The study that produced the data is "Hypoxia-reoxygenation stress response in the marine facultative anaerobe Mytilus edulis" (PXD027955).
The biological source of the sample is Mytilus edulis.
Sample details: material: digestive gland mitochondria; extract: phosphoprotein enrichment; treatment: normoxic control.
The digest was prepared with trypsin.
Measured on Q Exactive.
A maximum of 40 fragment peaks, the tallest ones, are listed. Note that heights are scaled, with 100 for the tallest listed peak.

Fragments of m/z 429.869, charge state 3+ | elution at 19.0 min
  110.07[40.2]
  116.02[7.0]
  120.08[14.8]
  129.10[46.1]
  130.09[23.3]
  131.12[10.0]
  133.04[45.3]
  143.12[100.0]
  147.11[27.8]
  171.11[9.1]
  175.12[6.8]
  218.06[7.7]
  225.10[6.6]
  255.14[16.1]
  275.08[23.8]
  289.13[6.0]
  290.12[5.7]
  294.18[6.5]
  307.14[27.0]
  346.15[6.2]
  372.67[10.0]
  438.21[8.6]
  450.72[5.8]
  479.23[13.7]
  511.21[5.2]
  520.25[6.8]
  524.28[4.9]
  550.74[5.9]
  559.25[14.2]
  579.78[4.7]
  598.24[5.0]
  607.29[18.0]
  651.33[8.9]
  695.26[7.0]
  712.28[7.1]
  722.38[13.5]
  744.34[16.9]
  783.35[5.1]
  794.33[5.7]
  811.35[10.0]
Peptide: GLC[Carbamidomethyl]GGVHSNVC[Carbamidomethyl]K
Confidence: almost certain, 99%
Mods: carbamidomethylation on C3 and carbamidomethylation on C11 | Molecular formula: C51H86N18O17S2 | Calculated mass: 1286.5860 Da | Intensity explained: 76% | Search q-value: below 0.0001 | From protein: F-ATPase gamma subunit (MEDL_4040, A0A8S3PYB2) | Protein positions: 78-89 | Taxon: Mytilus edulis | Order taken from the database: G1-L2, G5-V6, N9-V10
Assignments:
143.12,a2
129.10,y1-H2O
133.04,imm(C(cam))
110.07,imm(H)
147.11,y1
307.14,y2
275.08,int(C[Carbamidomethyl]GG)
130.09,y1-NH3
607.29,y5
744.34,y6
559.25,y10++
479.23,y9++
372.67,y6++
171.11,b2
438.21,int(VHSN)
218.06,int(C[Carbamidomethyl]G)
520.25,y4
225.10,int(HS)
289.13,y2-H2O
550.74,y10-NH3++
450.72,y8++
290.12,y2-NH3